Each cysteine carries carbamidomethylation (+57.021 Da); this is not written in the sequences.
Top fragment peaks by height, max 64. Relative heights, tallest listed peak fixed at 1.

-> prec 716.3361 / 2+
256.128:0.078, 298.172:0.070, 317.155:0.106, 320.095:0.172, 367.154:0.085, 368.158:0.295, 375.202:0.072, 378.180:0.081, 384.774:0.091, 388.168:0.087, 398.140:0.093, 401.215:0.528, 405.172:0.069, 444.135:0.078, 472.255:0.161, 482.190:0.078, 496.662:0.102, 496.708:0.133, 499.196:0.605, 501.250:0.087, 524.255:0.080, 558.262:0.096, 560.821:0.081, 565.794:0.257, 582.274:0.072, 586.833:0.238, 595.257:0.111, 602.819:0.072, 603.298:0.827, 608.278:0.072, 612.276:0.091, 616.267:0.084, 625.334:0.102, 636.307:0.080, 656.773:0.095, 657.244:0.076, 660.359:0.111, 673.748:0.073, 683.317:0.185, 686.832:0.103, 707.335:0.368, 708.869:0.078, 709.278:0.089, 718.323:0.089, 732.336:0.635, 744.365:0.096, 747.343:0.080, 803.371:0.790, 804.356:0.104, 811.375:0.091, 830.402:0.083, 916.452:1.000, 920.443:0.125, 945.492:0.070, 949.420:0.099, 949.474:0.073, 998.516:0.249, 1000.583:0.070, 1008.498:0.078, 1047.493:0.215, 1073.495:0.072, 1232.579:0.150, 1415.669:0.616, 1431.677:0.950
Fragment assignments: 368.158: b4-NH3; 388.168: int. AANM; 401.215: y3; 472.255: y4; 499.196: b5-NH3; 524.255: y9++; 603.298: y5; 608.278: y11-NH3++; 612.276: b6-NH3; 683.317: b7-NH3; 707.335: prec-H2O++; 732.336: y6; 803.371: y7; 811.375: b8-H2O; 916.452: y8; 1047.493: y9; 1232.579: y11; 1431.677: prec
Top candidate: QAANMLAEMAPER (prob. 0.99)
Modifications: none; Formula: C58H98N18O20S2; Cleavages seen: 8 of 12; From protein: Co-chaperone DjlA N-terminal domain-containing protein (BruAb1_1303, Q57CJ6); Position in protein: 86-98; Protein's organism: Brucella abortus; Measured neutral mass: 1430.658 Da

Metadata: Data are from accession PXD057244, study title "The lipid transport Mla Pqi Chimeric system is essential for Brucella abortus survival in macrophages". Taxon: Brucella abortus. Sample details: material: cell lysate; extract: Strep-tag affinity pull-down of MpcA (MagStrep XT beads). Proteolysis: trypsin. MS instrument: timsTOF Pro.